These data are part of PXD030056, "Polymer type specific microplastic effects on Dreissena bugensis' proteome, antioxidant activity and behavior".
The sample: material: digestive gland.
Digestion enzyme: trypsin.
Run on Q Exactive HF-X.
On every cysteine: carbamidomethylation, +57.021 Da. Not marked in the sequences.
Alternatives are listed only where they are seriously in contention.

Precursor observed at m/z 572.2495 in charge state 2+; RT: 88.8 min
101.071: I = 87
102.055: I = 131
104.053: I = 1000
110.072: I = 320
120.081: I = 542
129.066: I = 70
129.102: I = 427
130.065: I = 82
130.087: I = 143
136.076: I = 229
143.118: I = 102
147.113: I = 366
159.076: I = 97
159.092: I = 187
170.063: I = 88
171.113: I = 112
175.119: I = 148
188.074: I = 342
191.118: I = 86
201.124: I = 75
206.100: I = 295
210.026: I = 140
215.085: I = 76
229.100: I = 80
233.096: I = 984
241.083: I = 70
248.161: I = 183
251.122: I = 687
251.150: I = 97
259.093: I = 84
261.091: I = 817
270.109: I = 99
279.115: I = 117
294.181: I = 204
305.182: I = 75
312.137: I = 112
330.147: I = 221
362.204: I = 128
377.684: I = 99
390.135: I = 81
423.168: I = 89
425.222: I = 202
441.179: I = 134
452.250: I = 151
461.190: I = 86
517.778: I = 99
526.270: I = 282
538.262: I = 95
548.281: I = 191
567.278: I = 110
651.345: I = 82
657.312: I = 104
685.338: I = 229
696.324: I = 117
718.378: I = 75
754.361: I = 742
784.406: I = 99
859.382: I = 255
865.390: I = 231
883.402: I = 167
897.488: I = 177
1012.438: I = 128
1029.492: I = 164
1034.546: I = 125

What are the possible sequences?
{"MEEPMTMFK": "99%"}

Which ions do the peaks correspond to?
102.055 immonium E | 104.053 immonium M | 120.081 immonium F | 129.102 y1-H2O | 130.087 y1-NH3 | 147.113 y1 | 229.100 PM internal | 233.096 a2 | 241.083 EE-H2O internal | 251.122 MF-CO internal | 259.093 EE internal | 261.091 b2 | 279.115 MF internal | 294.181 y2 | 312.137 PMT-H2O internal | 330.147 PMT internal | 377.684 y6++ | 390.135 b3 | 425.222 y3 | 461.190 PMTM internal | 526.270 y4 | 657.312 y5 | 754.361 y6 | 865.390 y7-H2O | 883.402 y7 | 1012.438 y8

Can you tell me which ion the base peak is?
For m/z 104.053, the assignment is immonium M: the immonium ion of methionine.

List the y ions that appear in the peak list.
y1, y2, y3, y4, y5, y6, y7 and y8.